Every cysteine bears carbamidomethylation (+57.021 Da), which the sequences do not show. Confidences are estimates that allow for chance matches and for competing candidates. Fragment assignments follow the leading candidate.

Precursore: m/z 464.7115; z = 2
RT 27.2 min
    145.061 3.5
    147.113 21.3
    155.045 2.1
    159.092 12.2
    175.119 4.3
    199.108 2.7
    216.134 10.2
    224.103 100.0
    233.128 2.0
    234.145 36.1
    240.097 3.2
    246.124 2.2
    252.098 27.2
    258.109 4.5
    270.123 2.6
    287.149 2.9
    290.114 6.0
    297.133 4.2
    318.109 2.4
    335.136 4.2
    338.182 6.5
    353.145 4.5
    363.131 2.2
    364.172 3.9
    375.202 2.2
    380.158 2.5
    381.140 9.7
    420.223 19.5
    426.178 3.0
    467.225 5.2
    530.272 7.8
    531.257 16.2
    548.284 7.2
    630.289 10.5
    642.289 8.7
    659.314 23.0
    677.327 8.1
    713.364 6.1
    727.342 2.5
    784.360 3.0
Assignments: 147.113 = y1 +K; 234.145 = y2 +S; 420.223 = y3 +W; 548.284 = y4 +Q; 677.327 = y5 +E; 155.045 = b2 +N[Ammonia-loss]G; 252.098 = b3 +P; 381.140 = b4 +E; 216.134 = y2-18; 530.272 = y4-18; 531.257 = y4-17; 659.314 = y5-18; 363.131 = b4-18; 224.103 = a3; 353.145 = a4; 240.097 = internal EQ-18; 258.109 = internal EQ; 159.092 = immonium W
Assignment: N[Ammonia-loss]GPEQWSK
ID confidence: 0.70
Precursor neutral mass: 927.408 Da

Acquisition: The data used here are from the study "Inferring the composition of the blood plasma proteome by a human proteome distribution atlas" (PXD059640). The biological material was derived from Homo sapiens. enzyme=trypsin. Which instrument and fragmentation? Q Exactive and HCD.